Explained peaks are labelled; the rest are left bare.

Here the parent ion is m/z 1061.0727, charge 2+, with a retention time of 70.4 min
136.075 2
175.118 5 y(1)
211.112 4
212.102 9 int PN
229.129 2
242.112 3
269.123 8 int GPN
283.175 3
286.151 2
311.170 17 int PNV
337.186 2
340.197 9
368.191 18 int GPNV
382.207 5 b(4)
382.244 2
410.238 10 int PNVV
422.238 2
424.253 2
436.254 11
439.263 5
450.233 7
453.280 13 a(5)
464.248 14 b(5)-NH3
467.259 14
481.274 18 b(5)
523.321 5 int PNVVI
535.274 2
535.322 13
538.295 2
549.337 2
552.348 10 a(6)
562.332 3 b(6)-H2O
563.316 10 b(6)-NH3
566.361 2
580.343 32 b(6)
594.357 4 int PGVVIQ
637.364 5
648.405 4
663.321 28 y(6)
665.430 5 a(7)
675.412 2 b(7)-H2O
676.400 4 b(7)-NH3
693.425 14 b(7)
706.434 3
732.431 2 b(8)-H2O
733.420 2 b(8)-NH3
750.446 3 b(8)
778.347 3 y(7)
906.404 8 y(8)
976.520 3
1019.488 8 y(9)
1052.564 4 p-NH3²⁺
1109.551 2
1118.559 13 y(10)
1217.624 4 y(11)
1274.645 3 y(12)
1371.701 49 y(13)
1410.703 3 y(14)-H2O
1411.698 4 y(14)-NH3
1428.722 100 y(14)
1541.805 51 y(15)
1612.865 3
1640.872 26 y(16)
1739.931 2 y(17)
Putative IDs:
* IGPNVVIGPGVVIQDGAC[+57.0215]LSR (0.90)
Mods: carbamidomethylation on C18
Elemental formula: C92H157N27O28S
Matched intensity: 82%
Cleavages seen: 13 of 20
Source protein: mannose-1-phosphate guanylyltransferase (LOC116298247, A0A6P8I3R2)
Protein positions: 268-288
Precursor neutral mass: 2120.131 Da

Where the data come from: The sample was prepared from Actinia fragacea. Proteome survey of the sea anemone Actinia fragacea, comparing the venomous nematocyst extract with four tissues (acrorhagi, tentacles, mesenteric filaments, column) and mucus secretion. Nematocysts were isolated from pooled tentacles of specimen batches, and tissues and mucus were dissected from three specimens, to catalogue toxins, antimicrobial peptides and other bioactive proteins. Digestion protease: trypsin. Mass spectrometer: Q Exactive HF.